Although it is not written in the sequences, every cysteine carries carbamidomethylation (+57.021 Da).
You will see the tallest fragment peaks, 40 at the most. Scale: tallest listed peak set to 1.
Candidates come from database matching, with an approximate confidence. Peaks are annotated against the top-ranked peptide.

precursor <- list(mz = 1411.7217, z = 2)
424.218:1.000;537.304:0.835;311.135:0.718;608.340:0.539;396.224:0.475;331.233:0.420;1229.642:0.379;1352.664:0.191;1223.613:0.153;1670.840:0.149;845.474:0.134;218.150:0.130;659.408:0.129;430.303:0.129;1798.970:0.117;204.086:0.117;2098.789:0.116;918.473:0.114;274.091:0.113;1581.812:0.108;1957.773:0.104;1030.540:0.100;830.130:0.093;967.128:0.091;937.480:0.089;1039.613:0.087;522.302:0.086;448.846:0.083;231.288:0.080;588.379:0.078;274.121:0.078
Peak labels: 218.150 (y2) | 331.233 (y3) | 430.303 (y4) | 588.379 (y6) | 659.408 (y7) | 845.474 (y9) | 1229.642 (y13) | 1798.970 (y18) | 311.135 (b3) | 424.218 (b4) | 537.304 (b5) | 608.340 (b6) | 1223.613 (b12) | 1352.664 (b13) | 918.473 (b17++) | 1581.812 (y16-H2O) | 396.224 (a4)
Assignment: [Gln->pyro-Glu]-QAQILASEAEKAEQINQAAGEASAVLAK 0.90
Formula: C120H200N34O44
Mass error: -6.0 ppm
Share of listed intensity explained: 80%
From protein: Stomatin-like protein 2, mitochondrial (STOML2, Q9UJZ1)
Protein positions: 223-250
Precursor neutral mass: 2821.429 Da

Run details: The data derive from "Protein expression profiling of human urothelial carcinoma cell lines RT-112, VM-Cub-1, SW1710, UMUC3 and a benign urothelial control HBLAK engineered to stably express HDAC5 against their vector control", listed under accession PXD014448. Species of origin: Homo sapiens. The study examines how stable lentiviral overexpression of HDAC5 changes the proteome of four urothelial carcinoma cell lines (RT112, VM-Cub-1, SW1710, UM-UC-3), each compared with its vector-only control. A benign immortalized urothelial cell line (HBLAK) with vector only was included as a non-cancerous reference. Recorded for this sample: strain: HBLAK; material: cultured cells; genotype: empty vector control; health: benign urothelial; medium: CnT-Prime epithelial culture medium. Protein digestion was performed with trypsin. Fragmentation was carried out by HCD, with Q Exactive as the instrument.